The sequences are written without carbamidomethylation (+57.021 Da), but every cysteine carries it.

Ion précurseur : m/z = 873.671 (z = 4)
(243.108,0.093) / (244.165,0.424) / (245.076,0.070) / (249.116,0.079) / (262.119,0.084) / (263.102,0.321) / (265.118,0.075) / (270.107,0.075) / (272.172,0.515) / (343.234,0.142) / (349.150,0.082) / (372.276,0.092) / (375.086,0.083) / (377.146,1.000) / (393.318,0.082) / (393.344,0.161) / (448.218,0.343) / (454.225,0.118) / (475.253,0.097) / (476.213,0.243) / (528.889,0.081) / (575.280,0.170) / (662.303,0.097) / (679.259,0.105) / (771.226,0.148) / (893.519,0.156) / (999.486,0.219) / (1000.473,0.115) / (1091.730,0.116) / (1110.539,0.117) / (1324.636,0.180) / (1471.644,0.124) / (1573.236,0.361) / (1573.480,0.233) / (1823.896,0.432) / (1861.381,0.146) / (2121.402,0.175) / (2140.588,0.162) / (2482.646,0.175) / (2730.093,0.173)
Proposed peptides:
1. DFNVVAYNQTM(+15.99)QQIAASNRPIDVNSNSPEPR (90%)
PTMs: oxidation on M11; Molecular formula: C147H231N45O52S; Matched intensity: 48%; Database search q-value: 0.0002; Order not fixed by the main ion series: D1-F2, A6-I14, A15-R19, P20-D22, V23-E29, P30-R31
Ions assigned: 243.11 -> int NQ; 262.12 -> int FN; 263.10 -> b2; 272.17 -> y2; 349.15 -> a3; 377.15 -> b3; 448.22 -> a4; 476.21 -> b4; 575.28 -> b5; 999.49 -> y9; 1324.64 -> y12; 1823.90 -> y17

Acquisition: The sample was sourced from Schistosoma mansoni. Sample conditions: material: esophageal fragment; time: adult, 45 days after mouse infection. The digest was prepared with trypsin.